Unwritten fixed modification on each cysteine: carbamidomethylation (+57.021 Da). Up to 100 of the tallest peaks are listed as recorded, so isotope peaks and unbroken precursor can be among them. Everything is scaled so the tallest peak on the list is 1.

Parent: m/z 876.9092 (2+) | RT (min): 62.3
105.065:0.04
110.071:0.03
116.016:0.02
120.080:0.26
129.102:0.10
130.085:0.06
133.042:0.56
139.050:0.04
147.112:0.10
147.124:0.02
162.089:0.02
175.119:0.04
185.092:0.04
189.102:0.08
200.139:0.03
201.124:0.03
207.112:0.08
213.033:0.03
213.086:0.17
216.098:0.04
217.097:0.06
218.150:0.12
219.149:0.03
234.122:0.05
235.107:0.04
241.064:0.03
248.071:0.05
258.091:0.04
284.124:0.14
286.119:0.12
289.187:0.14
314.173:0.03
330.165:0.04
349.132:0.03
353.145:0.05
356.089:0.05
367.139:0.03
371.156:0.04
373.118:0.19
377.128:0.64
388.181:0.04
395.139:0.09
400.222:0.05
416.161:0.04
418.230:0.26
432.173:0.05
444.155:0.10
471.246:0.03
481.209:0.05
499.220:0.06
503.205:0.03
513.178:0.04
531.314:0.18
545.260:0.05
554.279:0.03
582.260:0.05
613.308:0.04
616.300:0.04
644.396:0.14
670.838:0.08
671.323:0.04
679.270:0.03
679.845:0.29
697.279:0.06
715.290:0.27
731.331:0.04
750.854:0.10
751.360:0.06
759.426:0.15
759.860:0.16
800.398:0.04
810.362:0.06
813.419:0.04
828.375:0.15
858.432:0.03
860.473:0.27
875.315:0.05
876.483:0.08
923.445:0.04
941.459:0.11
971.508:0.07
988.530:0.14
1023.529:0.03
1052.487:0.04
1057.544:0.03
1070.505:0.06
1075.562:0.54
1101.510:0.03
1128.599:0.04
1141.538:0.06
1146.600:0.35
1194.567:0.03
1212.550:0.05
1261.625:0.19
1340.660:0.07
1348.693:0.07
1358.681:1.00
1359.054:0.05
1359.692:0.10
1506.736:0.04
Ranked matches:
* FSCPDASQTDIIEAAK [99%]
Formula: C74H117N19O28S | Calculated mass: 1751.8036 Da | Bonds covered: 14 of 15 | Protein match: ATP-binding cassette transporter ABC.B1 (ABCB1, A0A125YSH6) | Protein positions: 1193-1208 | Taxon: Toxoplasma gondii | Order not fixed by the main ion series: F1-S2
Peak assignments:
- 120.080: imm. F
- 129.102: y1-H2O
- 130.085: y1-NH3
- 133.042: imm. C(cam)
- 147.112: y1
- 185.092: internal-PD-CO
- 200.139: y2-H2O
- 201.124: y2-NH3
- 207.112: a2
- 213.086: internal-PD
- 216.098: internal-SQ
- 217.097: b2-H2O
- 218.150: y2
- 235.107: b2
- 248.071: internal-SC
- 258.091: internal-CP
- 284.124: internal-PDA
- 289.187: y3
- 314.173: internal-IEA
- 330.165: internal-TDI
- 371.156: internal-PDAS
- 373.118: internal-CPD
- 377.128: b3-H2O
- 388.181: internal-ASQT
- 395.139: b3
- 400.222: y4-H2O
- 418.230: y4
- 432.173: internal-SQTD
- 444.155: internal-CPDA
- 471.246: internal-DIIE
- 531.314: y5
- 644.396: y6
- 670.838: y13-H2O++
- 679.845: y13++
- 750.854: y14-H2O++
- 751.360: y14-H2O++ isotope
- 759.426: y7
- 759.860: y14++
- 860.473: y8
- 971.508: y9-NH3
- 988.530: y9
- 1057.544: y10-H2O
- 1075.562: y10
- 1128.599: y11-H2O
- 1146.600: y11
- 1261.625: y12
- 1340.660: y13-H2O
- 1358.681: y13
- 1359.692: y13 isotope

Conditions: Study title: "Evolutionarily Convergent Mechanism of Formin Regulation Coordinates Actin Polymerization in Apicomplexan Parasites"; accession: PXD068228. The sample under study is from Toxoplasma gondii ME49. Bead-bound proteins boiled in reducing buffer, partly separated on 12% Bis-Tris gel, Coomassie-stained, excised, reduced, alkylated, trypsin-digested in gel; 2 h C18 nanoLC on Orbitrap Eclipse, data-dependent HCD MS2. Experimental condition: strain: ME49; extract: in-gel tryptic digest. Enzymatic digestion was performed using trypsin. Spectra from Orbitrap Eclipse.